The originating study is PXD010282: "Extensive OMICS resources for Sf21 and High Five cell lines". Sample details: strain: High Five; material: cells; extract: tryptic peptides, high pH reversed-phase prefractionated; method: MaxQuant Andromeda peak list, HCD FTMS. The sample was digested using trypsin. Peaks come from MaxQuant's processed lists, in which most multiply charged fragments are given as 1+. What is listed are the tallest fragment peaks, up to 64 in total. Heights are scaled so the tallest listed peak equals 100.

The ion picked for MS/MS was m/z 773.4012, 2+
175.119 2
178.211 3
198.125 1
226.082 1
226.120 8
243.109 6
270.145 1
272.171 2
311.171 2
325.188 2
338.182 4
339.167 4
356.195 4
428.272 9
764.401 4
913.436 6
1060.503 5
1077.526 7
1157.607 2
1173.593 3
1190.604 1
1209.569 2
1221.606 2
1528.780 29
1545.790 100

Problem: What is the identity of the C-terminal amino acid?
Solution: R (arginine).

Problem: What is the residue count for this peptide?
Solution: It has 13 residues.

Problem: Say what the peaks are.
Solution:
m/z 175.119: y1
m/z 272.171: y2
m/z 428.272: y3
m/z 1077.526: y9
m/z 1190.604: y10
m/z 243.109: b2
m/z 356.195: b3
m/z 913.436: y8-NH3
m/z 1060.503: y9-NH3
m/z 1173.593: y10-NH3
m/z 226.082: b2-NH3
m/z 338.182: b3-H2O
m/z 339.167: b3-NH3
m/z 764.401: prec-H2O++
m/z 1545.790: prec

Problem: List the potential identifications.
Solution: QNILFGQAMDRPR
Confidence: 0.99

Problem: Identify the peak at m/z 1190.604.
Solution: Identity of m/z 1190.604: y10 - the last 10 residues (LFGQAMDRPR), charge 1+.